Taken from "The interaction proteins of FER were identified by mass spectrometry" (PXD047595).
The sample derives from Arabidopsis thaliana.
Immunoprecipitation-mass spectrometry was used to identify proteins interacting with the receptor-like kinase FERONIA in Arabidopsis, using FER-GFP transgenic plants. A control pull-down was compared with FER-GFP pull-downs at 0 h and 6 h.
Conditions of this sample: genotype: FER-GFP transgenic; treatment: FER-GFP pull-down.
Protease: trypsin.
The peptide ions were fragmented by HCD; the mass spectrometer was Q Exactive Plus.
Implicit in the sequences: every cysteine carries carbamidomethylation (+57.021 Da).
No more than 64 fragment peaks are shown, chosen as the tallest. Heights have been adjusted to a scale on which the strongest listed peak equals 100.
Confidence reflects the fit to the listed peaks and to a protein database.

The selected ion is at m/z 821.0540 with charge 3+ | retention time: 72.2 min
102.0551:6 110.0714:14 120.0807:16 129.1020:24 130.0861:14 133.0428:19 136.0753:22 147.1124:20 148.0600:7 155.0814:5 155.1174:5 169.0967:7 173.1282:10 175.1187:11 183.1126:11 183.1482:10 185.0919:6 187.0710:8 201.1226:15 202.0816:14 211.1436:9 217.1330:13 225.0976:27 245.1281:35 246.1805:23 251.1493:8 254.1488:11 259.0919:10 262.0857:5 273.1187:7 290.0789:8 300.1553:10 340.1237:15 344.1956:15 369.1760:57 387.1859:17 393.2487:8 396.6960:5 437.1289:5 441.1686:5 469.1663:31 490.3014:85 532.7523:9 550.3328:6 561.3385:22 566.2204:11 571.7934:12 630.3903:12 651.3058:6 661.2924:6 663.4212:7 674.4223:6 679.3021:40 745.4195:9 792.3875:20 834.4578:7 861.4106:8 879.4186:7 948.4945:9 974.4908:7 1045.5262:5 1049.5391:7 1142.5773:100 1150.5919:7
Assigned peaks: [(147.1124, "y1"), (246.1805, "y2"), (393.2487, "y3"), (490.3014, "y4"), (561.3385, "y5"), (674.4223, "y6"), (834.4578, "y7"), (948.4945, "y8"), (1049.5391, "y9"), (1150.5919, "y10"), (225.0976, "b2"), (340.1237, "b3"), (469.1663, "b4"), (566.2204, "b5"), (679.3021, "b6"), (792.3875, "b7"), (396.6960, "b7(2+)"), (879.4186, "b8"), (532.7523, "b10(2+)"), (129.1020, "y1-18"), (130.0861, "y1-17"), (661.2924, "b6-18"), (861.4106, "b8-18"), (441.1686, "a4"), (651.3058, "a6"), (169.0967, "internal AP"), (173.1282, "internal IS-28"), (183.1126, "internal IS-18"), (183.1482, "internal PI-28"), (201.1226, "internal IS"), (202.0816, "internal SN"), (211.1436, "internal PI"), (217.1330, "internal PF-28"), (245.1281, "internal PF"), (262.0857, "internal CT"), (273.1187, "internal SNA"), (344.1956, "internal PFV"), (102.0551, "imm E"), (110.0714, "imm H"), (120.0807, "imm F"), (133.0428, "imm C(cam)")]
Ranked matches:
1. SHDEPIISNASCTTNCLAPFVK | firm, 99%
Error: -0.5 ppm
Explained intensity: 64%
Bond coverage: 18 of 21
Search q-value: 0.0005
Residues the ladder does not order: S1-H2, N9-A10, S11-C12